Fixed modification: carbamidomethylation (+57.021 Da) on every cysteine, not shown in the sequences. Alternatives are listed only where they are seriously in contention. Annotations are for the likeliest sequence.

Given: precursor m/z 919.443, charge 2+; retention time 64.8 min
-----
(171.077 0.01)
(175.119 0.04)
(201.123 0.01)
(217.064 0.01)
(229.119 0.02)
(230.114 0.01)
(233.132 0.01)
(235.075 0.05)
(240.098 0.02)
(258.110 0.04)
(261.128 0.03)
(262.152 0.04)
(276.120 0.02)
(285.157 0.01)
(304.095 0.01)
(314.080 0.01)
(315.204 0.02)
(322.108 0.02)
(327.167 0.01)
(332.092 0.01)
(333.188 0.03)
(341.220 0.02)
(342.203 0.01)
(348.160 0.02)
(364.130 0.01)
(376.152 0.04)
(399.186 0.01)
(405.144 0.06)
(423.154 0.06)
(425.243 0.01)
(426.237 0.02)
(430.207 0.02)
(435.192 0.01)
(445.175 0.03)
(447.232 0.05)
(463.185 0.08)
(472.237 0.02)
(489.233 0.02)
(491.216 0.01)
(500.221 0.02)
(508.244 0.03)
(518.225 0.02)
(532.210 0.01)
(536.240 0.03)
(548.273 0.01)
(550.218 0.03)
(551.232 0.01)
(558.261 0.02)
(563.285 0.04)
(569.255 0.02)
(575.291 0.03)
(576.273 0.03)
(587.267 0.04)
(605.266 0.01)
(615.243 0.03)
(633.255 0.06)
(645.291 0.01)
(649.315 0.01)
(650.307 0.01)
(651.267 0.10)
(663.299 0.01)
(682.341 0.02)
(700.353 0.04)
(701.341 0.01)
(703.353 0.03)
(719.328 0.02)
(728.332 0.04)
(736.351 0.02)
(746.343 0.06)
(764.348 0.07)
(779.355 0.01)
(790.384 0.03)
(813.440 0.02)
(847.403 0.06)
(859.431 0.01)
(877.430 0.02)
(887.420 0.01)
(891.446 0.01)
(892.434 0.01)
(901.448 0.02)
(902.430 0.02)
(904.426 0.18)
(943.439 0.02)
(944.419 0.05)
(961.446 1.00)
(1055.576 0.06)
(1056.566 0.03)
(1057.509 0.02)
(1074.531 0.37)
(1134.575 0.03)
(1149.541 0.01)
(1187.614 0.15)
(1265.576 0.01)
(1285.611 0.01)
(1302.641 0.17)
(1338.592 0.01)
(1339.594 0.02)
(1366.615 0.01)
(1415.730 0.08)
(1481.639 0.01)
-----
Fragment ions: 175.119 = y1 | 262.152 = y2 | 333.188 = y3 | 447.232 = y4 | 575.291 = y5 | 703.353 = y6 | 790.384 = y7 | 847.403 = y8 | 904.426 = y9 | 961.446 = y10 | 1074.531 = y11 | 1187.614 = y12 | 1302.641 = y13 | 1415.730 = y14 | 276.120 = b3 | 423.154 = b4 | 536.240 = b5 | 651.267 = b6 | 764.348 = b7 | 877.430 = b8 | 430.207 = y4-NH3 | 558.261 = y5-NH3 | 943.439 = y10-H2O | 944.419 = y10-NH3 | 1057.509 = y11-NH3 | 1285.611 = y13-NH3 | 171.077 = b2-H2O | 258.110 = b3-H2O | 405.144 = b4-H2O | 472.237 = b5-CH4SO | 518.225 = b5-H2O | 587.267 = b6-CH4SO | 633.255 = b6-H2O | 700.353 = b7-CH4SO | 746.343 = b7-H2O | 813.440 = b8-CH4SO | 859.431 = b8-H2O | 508.244 = a5 | 736.351 = a7 | 201.123 = int. LD-CO | 217.064 = int. SM(+15.99)-H2O | 229.119 = int. LD | 233.132 = int. M(+15.99)L-CO | 235.075 = int. SM(+15.99) | 261.128 = int. M(+15.99)L | 285.157 = int. IGGG | 304.095 = int. SSM(+15.99)-H2O | 322.108 = int. SSM(+15.99) | 341.220 = int. LIGG | 342.203 = int. LDL | 348.160 = int. SM(+15.99)L | 376.152 = int. M(+15.99)LD | 435.192 = int. SSM(+15.99)L | 463.185 = int. SM(+15.99)LD
Shortlist:
- TSSM(+15.99)LDLIGGGSQQNASR (99%)
Modified residues: oxidation on M4
Share of listed intensity explained: 81%
Bonds covered: 15 of 17
Residues whose order the peaks leave open: T1-S3

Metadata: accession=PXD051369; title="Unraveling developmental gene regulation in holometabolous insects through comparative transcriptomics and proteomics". The sample was taken from Bombyx mori. The digestion used trypsin. Spectra were acquired by HCD fragmentation; the instrument was Orbitrap Exploris 480.